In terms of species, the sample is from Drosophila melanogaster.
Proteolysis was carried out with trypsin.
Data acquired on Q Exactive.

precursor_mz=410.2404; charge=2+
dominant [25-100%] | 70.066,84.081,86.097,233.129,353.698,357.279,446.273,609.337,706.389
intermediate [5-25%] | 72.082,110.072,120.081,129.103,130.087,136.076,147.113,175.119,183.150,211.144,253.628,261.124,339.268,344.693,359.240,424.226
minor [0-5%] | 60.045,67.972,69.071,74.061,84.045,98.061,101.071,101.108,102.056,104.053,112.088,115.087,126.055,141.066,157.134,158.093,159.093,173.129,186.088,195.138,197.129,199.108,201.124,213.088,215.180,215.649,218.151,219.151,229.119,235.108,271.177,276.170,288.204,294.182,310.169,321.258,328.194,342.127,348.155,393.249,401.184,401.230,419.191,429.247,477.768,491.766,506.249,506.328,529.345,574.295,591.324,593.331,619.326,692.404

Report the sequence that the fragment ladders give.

The precursor has m/z 410.2404 and charge 2+, which gives a neutral mass of 818.466 Da.

From a start of water plus a proton (19.018), the y ions read from the C-terminal end:
y1 175.119: +156.101 = R
y2 288.204: +113.085 = L/I
y3 359.240: +71.036 = A
y4 446.273: +87.033 = S
y5 609.337: +163.064 = Y
y6 706.389: +97.052 = P
Going from the last y ion to the whole peptide (MH+): 113.08 = L/I

Result: IPYSAIR, 818.465 Da (calculated). The ladders do not distinguish L from I.

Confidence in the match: secure
Ions assigned:
ion	m/z
imm P	70.066
imm L/I	86.097
y6^2	353.698
y4	446.273
y5	609.337
int PY-CO	233.129
y6	706.389
imm Y	136.076
y1	175.119
a2	183.150
int PY	261.124
y6-H2O^2	344.693
y3	359.240
b2	211.144
y2	288.204
int PYS	348.155
y2-NH3	271.177
int PYSA	419.191
y1-NH3	158.093
y5-H2O	591.324
imm S	60.045
imm R-NH3	112.088
y4-NH3	429.247